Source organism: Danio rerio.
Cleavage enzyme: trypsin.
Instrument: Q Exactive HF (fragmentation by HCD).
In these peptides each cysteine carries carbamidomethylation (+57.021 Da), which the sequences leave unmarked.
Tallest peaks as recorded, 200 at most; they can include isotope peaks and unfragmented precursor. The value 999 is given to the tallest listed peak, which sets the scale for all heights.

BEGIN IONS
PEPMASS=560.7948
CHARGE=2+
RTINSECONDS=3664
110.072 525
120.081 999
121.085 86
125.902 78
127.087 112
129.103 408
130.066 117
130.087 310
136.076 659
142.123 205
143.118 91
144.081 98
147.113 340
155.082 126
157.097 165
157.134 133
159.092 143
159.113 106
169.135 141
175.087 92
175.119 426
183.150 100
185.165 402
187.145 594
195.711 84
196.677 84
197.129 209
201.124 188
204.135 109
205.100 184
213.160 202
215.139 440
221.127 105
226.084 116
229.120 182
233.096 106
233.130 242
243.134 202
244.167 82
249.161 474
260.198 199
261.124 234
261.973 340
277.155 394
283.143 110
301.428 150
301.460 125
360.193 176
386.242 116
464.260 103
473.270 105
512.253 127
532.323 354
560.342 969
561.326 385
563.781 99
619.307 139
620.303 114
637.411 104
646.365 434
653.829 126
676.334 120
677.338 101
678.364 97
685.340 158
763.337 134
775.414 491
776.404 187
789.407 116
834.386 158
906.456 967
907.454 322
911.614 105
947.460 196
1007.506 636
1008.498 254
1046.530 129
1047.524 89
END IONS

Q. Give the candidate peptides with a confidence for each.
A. ITMENPLFR 99%

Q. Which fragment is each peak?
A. 120.08 F immonium, 121.09 F immonium isotope, 175.12 y1, 187.15 a2, 197.13 b2-H2O, 215.14 b2, 532.32 y4, 646.37 y5, 775.41 y6, 906.46 y7, 907.45 y7 isotope, 1007.51 y8